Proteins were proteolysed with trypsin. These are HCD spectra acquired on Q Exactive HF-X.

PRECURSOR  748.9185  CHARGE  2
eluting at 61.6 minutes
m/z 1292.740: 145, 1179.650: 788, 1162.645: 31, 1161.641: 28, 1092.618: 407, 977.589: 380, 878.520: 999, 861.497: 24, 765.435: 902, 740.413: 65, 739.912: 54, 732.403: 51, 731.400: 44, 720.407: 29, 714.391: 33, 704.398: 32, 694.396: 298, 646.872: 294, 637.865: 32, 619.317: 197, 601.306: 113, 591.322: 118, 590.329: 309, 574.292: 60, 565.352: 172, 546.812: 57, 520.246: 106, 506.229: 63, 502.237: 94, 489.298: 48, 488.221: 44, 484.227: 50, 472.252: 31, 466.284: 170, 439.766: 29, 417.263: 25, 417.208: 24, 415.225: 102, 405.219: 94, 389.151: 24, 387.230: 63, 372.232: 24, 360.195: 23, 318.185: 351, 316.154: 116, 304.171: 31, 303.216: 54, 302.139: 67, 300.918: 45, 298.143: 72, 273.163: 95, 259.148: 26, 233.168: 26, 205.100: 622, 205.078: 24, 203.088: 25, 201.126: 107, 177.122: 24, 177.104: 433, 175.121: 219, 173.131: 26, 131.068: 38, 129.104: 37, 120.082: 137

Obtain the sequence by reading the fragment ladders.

The neutral mass is 1495.822 Da for the 2+ precursor at m/z 748.9185.

From the C-terminus, the y series, with water plus one proton (19.018) as its origin:
y1 175.121: +156.103 = R
y2 303.216: +128.095 = K
y3 466.284: +163.068 = Y
y4 565.352: +99.068 = V
y5 694.396: +129.044 = E
y6 765.435: +71.039 = A
y7 878.520: +113.085 = L/I
y8 977.589: +99.069 = V
y9 1092.618: +115.029 = D
y10 1179.650: +87.032 = S
y11 1292.740: +113.090 = L/I
From: last y ion; to: whole peptide (MH+); difference: 204.09 = a gap (could be F + G, in either order)

We read the b series from the N-terminus, starting from a proton (1.007):
b2 205.100: +204.093 = a gap (could be F + G, in either order)
b3 318.185: +113.085 = L/I
b4 405.219: +87.034 = S
b5 520.246: +115.027 = D
b6 619.317: +99.071 = V
b7 732.403: +113.086 = L/I

Result: <gap 204.093>LSDVLAEVYKR, incomplete where a mass is shown. I and L are not distinguished.

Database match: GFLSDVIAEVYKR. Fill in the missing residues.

The gap of 204.093 is GF, calculated 204.090.
Its calculated mass is 1495.803 Da, and the precursor gives 1495.822.

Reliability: near certain
Identified fragments: 120.082 F immonium, 173.131 internal-LS-CO, 175.121 y1, 177.104 a2, 201.126 internal-LS, 205.100 b2, 298.143 internal-LSD-H2O, 302.139 internal-SDV, 303.216 y2, 316.154 internal-LSD, 318.185 b3, 405.219 b4, 415.225 internal-LSDV, 439.766 y7²⁺, 466.284 y3, 489.298 y8²⁺, 502.237 b5-H2O, 520.246 b5, 546.812 y9²⁺, 565.352 y4, 590.329 y10²⁺, 591.322 a6, 601.306 b6-H2O, 619.317 b6, 637.865 y11-H2O²⁺, 646.872 y11²⁺, 694.396 y5, 714.391 b7-H2O, 720.407 y12²⁺, 732.403 b7, 739.912 precursor-H2O²⁺, 740.413 precursor-H2O²⁺ 13C, 765.435 y6, 861.497 y7-NH3, 878.520 y7, 977.589 y8, 1092.618 y9, 1161.641 y10-H2O, 1162.645 y10-H2O 13C, 1179.650 y10, 1292.740 y11